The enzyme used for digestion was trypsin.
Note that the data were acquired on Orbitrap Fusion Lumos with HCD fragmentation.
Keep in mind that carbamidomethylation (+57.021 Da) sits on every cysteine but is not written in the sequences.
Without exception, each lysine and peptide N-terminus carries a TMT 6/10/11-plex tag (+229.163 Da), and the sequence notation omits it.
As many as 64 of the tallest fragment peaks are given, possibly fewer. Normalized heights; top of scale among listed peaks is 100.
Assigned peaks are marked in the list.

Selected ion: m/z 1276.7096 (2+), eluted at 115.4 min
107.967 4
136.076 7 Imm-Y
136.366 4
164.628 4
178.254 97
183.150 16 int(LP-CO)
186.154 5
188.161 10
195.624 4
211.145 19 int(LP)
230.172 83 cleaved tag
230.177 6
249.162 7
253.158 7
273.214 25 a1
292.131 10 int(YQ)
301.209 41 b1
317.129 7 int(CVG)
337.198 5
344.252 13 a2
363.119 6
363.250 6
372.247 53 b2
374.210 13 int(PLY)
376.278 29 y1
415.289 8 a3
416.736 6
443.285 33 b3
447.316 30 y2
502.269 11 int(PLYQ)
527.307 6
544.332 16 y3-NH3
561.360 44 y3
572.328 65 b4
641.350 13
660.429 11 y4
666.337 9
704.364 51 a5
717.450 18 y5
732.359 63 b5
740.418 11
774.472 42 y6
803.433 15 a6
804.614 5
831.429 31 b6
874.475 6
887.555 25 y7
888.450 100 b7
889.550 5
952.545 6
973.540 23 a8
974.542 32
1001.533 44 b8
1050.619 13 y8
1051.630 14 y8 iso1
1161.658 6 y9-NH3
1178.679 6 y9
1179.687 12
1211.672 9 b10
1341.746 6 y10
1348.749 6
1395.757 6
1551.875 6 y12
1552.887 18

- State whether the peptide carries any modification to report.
  No, nothing to report.

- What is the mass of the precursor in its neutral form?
  From (m/z − 1.00728) × 2 we get 2551.405 Da.

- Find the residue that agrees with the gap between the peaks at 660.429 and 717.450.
  The residue matching the gap of 57.021 is glycine (G), residue mass 57.021.

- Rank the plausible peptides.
  AAAECVGLPLYQYLGGVNAK
Certainty: very high, 99%
Runners-up: none

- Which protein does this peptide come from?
  Enolase 2 (eno2, Q24MW5), residues 121 to 140.